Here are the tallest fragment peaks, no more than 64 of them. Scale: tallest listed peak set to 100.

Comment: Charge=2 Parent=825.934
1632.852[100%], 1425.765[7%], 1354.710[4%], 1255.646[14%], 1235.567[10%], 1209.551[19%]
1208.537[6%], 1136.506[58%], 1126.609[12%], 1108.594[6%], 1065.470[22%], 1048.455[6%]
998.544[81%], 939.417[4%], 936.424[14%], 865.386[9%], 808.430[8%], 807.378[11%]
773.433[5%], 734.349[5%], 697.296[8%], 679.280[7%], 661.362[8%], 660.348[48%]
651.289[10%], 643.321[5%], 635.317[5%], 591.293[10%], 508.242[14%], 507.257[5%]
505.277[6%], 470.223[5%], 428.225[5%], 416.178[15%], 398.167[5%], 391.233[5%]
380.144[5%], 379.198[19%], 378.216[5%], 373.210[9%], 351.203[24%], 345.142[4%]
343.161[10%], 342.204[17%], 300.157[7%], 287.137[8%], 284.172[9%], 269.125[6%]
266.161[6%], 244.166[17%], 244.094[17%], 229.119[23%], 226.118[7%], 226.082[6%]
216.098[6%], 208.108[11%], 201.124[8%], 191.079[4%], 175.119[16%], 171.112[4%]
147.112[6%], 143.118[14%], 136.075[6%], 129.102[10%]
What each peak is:
| m/z | ion |
|---|---|
| 175.119 | y1 |
| 660.348 | y6 |
| 773.433 | y7 |
| 998.544 | y10 |
| 1126.609 | y11 |
| 1255.646 | y12 |
| 1354.710 | y13 |
| 1425.765 | y14 |
| 226.118 | b2 |
| 643.321 | y6-NH3 |
| 1108.594 | y11-H2O |
| 208.108 | b2-H2O |
| 378.216 | b4-H2O |
| 379.198 | b4-NH3 |
| 507.257 | b5-H2O |
| 508.242 | b5-NH3 |
| 635.317 | b6-H2O |
| 300.157 | int. AVE |
Match: QPAVEQPGAIPPFSGR
Match confidence: high
Other contenders: none
Modifications: none | Molecular formula: C74H115N21O22 | Calculated mass: 1649.8526 Da | Intensity explained: 32% | Backbone bonds with an ion: 8 of 15 | Stretches of unproven order: Q1-P2, P7-A9, P11-G15

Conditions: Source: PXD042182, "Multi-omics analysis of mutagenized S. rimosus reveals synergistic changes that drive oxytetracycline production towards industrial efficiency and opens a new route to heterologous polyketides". The sample was taken from Streptomyces rimosus subsp. rimosus. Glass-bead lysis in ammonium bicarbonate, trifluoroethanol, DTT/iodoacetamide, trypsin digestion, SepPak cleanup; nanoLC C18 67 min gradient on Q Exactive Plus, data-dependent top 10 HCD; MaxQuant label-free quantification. Sample conditions: material: cells. The enzyme used for digestion was trypsin. Multiply charged fragments may be listed at their singly charged m/z, since the data were charge-deconvoluted.